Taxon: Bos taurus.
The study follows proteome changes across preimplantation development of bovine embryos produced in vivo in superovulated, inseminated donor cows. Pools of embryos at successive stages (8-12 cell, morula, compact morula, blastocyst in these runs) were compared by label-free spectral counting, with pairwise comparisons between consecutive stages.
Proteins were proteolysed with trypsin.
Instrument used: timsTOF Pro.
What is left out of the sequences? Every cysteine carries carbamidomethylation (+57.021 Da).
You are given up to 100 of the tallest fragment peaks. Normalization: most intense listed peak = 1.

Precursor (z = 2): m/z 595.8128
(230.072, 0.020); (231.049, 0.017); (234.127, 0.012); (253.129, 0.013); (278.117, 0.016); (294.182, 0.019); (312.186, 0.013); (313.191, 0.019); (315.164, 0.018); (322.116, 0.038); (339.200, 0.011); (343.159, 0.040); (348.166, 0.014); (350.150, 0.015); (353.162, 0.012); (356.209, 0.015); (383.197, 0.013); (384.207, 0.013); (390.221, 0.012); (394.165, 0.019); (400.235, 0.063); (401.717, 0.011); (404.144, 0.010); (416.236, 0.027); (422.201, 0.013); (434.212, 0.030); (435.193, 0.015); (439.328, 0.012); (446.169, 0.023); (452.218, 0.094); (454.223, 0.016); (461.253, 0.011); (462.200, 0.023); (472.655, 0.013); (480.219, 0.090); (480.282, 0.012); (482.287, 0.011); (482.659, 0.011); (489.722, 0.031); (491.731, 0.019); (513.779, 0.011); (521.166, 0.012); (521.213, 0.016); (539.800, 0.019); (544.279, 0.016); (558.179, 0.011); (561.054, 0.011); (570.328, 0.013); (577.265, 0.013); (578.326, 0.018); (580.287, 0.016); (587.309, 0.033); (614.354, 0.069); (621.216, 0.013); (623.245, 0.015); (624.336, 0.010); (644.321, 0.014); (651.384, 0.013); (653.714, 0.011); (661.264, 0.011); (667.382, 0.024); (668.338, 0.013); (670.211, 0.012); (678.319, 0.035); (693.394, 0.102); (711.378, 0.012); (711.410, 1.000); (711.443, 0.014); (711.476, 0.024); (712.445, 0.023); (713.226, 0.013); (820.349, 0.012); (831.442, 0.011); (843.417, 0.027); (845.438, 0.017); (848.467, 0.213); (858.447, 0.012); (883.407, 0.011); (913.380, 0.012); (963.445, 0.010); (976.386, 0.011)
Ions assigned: 400.24 (y4+), 614.35 (y6+), 711.41 (y7+), 356.21 (y7++), 848.47 (y8+), 230.07 (b2+), 343.16 (b3+), 480.22 (b4+), 577.27 (b5+), 678.32 (b6+), 383.20 (y4-NH3+), 693.39 (y7-H2O+), 831.44 (y8-NH3+), 462.20 (b4-H2O+), 315.16 (a3+), 587.31 (precursor-NH3++), 339.20 (LPAG internal), 480.28 (PTLPA internal)
Peptide: NDLHPTLPAGR, 99%
From protein: Cell cycle control protein 50A (TMEM30A, Q17QL5) | Species: Bos taurus | Measured neutral mass: 1189.611 Da | Residues the ladder does not order: N1-D2, P8-R11